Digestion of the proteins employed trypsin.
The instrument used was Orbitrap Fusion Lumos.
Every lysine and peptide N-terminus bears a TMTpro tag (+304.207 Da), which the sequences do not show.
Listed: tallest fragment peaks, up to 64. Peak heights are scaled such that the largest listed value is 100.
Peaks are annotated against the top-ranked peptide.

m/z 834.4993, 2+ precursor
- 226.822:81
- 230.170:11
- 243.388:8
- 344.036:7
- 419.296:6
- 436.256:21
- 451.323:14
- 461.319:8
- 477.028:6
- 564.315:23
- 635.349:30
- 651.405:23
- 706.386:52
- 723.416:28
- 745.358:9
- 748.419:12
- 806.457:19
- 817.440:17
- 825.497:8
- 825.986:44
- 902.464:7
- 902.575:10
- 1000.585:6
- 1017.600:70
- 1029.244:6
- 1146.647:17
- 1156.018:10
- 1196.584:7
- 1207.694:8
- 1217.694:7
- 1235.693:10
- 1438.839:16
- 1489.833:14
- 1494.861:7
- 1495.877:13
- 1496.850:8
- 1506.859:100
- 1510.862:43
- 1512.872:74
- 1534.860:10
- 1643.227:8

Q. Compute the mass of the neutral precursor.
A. Computed: 1666.984 Da. Method: (m/z − 1.00728) × 2.

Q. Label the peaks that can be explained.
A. 451.32: y1, 651.41: y3, 1207.69: y8, 461.32: b1, 902.58: b5, 1017.60: b6, 1146.65: b7, 1217.69: b8, 748.42: y4-H2O, 1000.59: b6-NH3, 825.50: precursor-H2O++, 825.99: precursor-NH3++

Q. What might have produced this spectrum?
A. RSQILDEAK - 95%

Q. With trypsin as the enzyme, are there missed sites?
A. The chain stayed uncut after R1, which makes 1.